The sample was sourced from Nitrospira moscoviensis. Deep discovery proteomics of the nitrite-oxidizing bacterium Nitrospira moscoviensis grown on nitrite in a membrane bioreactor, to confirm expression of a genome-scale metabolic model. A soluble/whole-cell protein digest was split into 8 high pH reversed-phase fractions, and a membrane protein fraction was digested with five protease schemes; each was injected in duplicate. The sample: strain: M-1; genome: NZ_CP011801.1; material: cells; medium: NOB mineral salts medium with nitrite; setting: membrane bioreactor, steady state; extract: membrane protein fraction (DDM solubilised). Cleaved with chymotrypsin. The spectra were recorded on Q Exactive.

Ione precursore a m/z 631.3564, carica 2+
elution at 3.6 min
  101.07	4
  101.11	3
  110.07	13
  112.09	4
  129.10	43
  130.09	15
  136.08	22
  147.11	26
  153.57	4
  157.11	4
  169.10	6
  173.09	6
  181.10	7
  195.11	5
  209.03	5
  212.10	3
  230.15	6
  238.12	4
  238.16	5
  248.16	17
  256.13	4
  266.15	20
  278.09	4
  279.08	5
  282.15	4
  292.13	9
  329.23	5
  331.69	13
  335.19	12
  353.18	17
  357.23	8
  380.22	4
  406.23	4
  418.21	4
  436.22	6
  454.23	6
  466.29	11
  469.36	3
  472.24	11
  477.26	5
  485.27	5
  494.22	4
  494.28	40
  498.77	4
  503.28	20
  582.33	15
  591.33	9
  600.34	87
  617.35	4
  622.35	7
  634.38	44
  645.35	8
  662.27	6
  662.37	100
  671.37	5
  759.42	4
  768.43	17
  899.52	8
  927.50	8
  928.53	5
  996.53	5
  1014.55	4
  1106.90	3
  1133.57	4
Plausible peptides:
1) RTVHPAPPASTK (high, 99%)
Calculated mass: 1260.6939 Da | Precursor error: +3.5 ppm | Backbone bonds with an ion: 8 of 11 | From protein: Putative monohem cytochrome c (NITMOv2_3641, A0A0K2GGE8) | Position in protein: 172-183 | Peptide ends: one end was not made by the enzyme | Stretches of unproven order: R1-V3, P8-A9
Interpreted peaks:
mz,ion
101.11,immonium K
110.07,immonium H
112.09,immonium R-17
129.10,y1-18
130.09,y1-17
147.11,y1
169.10,internal PA
195.11,internal PP
230.15,y2-18
238.12,internal PAS-18
248.16,y2
256.13,internal PAS
266.15,internal PAP
329.23,a3
331.69,b6(2+)
335.19,y3
353.18,internal PPAS
357.23,b3
380.22,b7(2+)
454.23,internal PPAST
466.29,a4
477.26,b4-17
485.27,y5-18
494.28,b4
498.77,b10-18(2+)
503.28,y5
582.33,y6-18
591.33,b5
600.34,y6
622.35,p-18(2+)
634.38,a6
645.35,b6-17
662.37,b6
671.37,y7
759.42,b7
768.43,y8
996.53,b10-18
1014.55,b10